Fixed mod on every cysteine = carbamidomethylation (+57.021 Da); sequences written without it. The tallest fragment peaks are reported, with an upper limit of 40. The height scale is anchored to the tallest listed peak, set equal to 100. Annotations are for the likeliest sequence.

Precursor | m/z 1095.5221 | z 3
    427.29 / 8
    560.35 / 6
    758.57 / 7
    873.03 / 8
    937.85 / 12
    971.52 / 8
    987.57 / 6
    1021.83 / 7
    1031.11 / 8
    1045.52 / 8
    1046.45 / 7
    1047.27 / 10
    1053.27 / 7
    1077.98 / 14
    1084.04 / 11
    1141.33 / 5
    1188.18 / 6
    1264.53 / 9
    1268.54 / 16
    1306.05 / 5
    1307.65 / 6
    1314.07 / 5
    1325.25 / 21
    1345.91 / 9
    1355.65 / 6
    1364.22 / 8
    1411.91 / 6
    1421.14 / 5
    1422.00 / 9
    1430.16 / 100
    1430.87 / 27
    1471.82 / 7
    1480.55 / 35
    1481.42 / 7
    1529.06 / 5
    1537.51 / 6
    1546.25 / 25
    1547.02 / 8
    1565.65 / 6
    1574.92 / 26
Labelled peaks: 560.35 is y5, 758.57 is y7, 987.57 is y9, 873.03 is y16^2, 937.85 is y17^2, 1045.52 is y19^2, 1188.18 is y22^2, 1430.16 is y26^2, 1480.55 is y27^2, 1031.11 is y28^3, 427.29 is b4, 1021.83 is b18^2, 1264.53 is b23^2, 1314.07 is b24^2, 971.52 is b27^3, 1047.27 is b29^3, 1268.54 is y23^2 or a12
Rank 1: HGMTPIICVGETDEERESGKANDVVGEQVK
Confidence: highly likely
Next best: none
Chemical formula: C135H222N40O51S2; Monoisotopic mass: 3283.5449 Da; Mass error: -0.1 ppm; Matched intensity: 52%; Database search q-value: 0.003; Organism: Staphylococcus aureus; Observed mass: 3283.544 Da

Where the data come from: Sample origin: Staphylococcus aureus subsp. aureus str. Newman. The proteins underwent trypsin digestion. Fragment m/z values are accurate only to about 0.5.